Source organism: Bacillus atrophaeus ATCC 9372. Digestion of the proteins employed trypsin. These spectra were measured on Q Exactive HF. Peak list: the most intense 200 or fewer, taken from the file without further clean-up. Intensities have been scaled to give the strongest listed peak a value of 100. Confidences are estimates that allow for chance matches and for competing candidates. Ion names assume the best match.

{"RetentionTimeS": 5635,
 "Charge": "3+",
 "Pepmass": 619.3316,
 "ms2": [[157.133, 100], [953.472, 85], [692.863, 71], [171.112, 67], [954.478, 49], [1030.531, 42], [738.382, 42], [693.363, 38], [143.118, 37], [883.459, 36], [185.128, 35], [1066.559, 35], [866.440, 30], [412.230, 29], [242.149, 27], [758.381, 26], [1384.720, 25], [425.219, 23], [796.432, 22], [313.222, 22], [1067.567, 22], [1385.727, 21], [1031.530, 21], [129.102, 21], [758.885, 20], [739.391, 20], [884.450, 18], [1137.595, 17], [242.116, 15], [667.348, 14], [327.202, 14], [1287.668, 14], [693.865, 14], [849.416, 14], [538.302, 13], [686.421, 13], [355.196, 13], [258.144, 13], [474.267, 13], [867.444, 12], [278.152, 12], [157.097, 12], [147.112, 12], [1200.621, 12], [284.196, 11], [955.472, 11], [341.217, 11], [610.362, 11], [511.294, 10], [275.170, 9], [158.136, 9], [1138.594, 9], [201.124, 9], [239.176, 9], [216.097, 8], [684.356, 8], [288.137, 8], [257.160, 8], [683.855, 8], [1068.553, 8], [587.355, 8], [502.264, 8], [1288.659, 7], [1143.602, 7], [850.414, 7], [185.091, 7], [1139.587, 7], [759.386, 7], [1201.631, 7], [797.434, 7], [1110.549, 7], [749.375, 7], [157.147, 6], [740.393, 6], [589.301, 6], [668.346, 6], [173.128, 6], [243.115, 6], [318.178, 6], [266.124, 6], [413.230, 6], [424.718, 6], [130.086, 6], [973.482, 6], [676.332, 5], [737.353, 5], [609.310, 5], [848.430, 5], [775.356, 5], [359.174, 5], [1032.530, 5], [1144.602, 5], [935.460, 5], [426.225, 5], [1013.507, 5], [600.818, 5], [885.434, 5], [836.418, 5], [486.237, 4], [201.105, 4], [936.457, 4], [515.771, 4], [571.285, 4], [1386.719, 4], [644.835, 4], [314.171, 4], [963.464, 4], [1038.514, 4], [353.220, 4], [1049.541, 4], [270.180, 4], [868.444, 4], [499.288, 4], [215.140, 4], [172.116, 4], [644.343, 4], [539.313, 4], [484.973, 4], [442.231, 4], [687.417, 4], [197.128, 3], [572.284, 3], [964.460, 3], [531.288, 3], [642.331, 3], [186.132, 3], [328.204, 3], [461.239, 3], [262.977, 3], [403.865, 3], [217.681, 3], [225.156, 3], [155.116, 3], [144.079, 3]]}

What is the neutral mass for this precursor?
Computed: 1854.973 Da. Method: (m/z − 1.00728) × 3.

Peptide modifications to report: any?
The answer is no.

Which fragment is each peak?
129.10 (y1-H2O), 130.09 (y1-NH3), 143.12 (int. IG-CO), 147.11 (y1), 157.10 (int. GV), 157.13 (a2), 158.14 (a2 M+1), 171.11 (int. IG), 172.12 (int. IG M+1), 185.09 (int. PS), 185.13 (b2), 186.13 (b2 M+1), 242.15 (b3), 257.16 (y2-H2O), 258.14 (y2-NH3), 266.12 (int. HQ), 270.18 (int. IGV), 275.17 (y2), 288.14 (int. GVM), 313.22 (a4), 318.18 (int. GLF), 341.22 (b4), 355.20 (int. PSGL), 412.23 (y3), 413.23 (y3 M+1), 442.23 (y8++), 502.26 (int. PSGLF), 511.29 (y4), 515.77 (y9++), 600.82 (y11++), 610.36 (y5), 644.34 (y12++), 683.86 (y13-H2O++), 684.36 (y13-NH3++), 692.86 (y13++), 693.36 (y13++ M+1), 693.87 (y13++ M+2), 749.38 (y14-H2O++), 758.38 (y14++), 758.89 (y14++ M+1), 759.39 (y14++ M+2), 796.43 (y7), 797.43 (y7 M+1), 836.42 (y16++), 866.44 (y8-NH3), 867.44 (y8-NH3 M+1), 868.44 (y8-NH3 M+2), 883.46 (y8), 884.45 (y17-NH3++), 1013.51 (y9-NH3), 1030.53 (y9), 1031.53 (y9 M+1), 1032.53 (y9 M+2), 1143.60 (y10), 1144.60 (y10 M+1), 1200.62 (y11), 1201.63 (y11 M+1), 1287.67 (y12), 1384.72 (y13), 1385.73 (y13 M+1), 1386.72 (y13 M+2)

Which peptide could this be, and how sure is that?
  AIGVMPSGLFSGEVVHQK (high, 99%)

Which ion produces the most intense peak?
The peak at m/z 157.133 is a2: the first 2 residues (AI), charge 1+, minus CO.